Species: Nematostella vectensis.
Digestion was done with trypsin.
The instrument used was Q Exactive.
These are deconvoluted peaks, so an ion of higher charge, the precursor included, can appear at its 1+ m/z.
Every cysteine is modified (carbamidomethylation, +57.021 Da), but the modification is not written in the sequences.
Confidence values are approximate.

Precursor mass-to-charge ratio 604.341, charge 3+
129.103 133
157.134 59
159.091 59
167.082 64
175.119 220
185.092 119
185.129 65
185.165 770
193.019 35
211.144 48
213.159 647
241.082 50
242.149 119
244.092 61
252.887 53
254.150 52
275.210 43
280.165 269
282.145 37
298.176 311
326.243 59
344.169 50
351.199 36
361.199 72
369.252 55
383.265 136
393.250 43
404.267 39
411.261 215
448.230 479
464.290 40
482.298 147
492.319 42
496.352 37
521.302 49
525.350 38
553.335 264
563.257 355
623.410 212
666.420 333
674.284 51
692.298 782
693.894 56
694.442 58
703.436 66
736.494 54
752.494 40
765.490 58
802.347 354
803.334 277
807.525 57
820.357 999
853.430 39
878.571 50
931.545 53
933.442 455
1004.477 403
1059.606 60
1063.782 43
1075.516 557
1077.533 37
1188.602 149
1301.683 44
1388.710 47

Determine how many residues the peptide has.
It contains 16 residues.

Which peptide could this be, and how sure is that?
  LVLPSLLAALQEDSWR, almost certain

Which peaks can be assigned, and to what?
157.134 internal-LA-CO
159.091 imm. W
167.082 internal-PS-H2O
175.119 y1
185.092 internal-PS
185.129 internal-LA
185.165 a2
211.144 internal-LP
213.159 b2
242.149 internal-LQ
280.165 internal-LPS-H2O
298.176 internal-LPS
326.243 b3
344.169 y2-NH3
361.199 y2
369.252 internal-LLAA
411.261 internal-LPSL
448.230 y3
482.298 internal-PSLLA
492.319 b5-H2O
553.335 internal-PSLLAA
563.257 y4
623.410 b6
674.284 y5-H2O
692.298 y5
736.494 b7
802.347 y6-H2O
803.334 y6-NH3
807.525 b8
820.357 y6
878.571 b9
933.442 y7
1004.477 y8
1075.516 y9
1188.602 y10
1301.683 y11
1388.710 y12

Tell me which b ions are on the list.
b2, b3, b6, b7, b8 and b9.